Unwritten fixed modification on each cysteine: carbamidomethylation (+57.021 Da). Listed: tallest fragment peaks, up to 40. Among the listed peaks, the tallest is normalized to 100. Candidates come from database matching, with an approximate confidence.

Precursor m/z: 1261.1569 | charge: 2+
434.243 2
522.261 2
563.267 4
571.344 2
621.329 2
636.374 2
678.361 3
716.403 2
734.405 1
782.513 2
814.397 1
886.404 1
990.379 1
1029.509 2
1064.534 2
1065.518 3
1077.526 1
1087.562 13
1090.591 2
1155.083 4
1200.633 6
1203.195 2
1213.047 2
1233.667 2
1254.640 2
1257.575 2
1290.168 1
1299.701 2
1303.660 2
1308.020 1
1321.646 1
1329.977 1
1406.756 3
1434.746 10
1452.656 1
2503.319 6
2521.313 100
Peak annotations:
* 434.24 = y4
* 563.27 = y5 +E
* 1087.56 = y11
* 1299.70 = y13 +VL
* 1155.08 = y23²⁺
* 571.34 = b6
* 734.41 = b7 +Y
* 1064.53 = b10 +DNT
* 1321.65 = b13 +GTV
* 1434.75 = b14 +L
* 716.40 = b7-H2O
* 1303.66 = b13-H2O
* 1406.76 = a14
* 2521.31 = p
Best hit: LVTGTVYDNTGTVLPGASVLETGTR, highly likely, 90%
Elemental formula: C109H181N29O39
Precursor error: -3.1 ppm
Intensity explained: 76%
Bond coverage: 9 of 24
Stretches of unproven order: L1-V2, T3-V6, D8-T10, G11-T12, P15-L20, T22-R25

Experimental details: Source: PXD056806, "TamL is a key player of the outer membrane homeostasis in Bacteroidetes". Source species: Flavobacterium johnsoniae. Experimental condition: medium: CYE medium. For digestion, trypsin was used. Mass spectrometer used: timsTOF Pro.